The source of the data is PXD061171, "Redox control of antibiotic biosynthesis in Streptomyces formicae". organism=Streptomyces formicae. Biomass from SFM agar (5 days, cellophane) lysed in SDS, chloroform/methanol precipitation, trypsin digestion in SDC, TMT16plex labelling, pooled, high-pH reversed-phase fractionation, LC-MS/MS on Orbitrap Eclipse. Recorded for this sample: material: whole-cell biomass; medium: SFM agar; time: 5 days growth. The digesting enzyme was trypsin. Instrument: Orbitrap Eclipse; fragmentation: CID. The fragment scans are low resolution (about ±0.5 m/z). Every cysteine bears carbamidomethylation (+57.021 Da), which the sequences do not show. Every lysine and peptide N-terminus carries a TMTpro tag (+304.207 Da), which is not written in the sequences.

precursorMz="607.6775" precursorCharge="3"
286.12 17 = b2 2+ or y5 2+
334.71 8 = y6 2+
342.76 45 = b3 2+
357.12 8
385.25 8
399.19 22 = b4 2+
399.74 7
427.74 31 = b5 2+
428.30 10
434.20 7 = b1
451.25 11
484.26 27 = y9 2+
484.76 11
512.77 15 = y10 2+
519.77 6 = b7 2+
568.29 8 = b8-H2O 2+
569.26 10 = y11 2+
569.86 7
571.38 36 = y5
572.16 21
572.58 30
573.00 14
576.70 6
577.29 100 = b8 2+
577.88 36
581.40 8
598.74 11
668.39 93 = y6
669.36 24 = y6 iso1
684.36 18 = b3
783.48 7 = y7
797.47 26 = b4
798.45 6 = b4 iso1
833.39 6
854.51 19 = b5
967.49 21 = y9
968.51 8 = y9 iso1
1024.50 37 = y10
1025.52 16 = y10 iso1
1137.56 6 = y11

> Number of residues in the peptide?
Its length is 14 residues.

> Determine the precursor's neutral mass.
By the relation M = (m/z − 1.00728) × 3, M is 1820.011 Da.

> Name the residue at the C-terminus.
Arginine [R].

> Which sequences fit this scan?
EHLLGPSDPPSLVR, probability 0.99

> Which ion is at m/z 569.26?
The identity of the m/z 569.26 peak is y11 2+: the last 11 residues (LGPSDPPSLVR), charge 2+.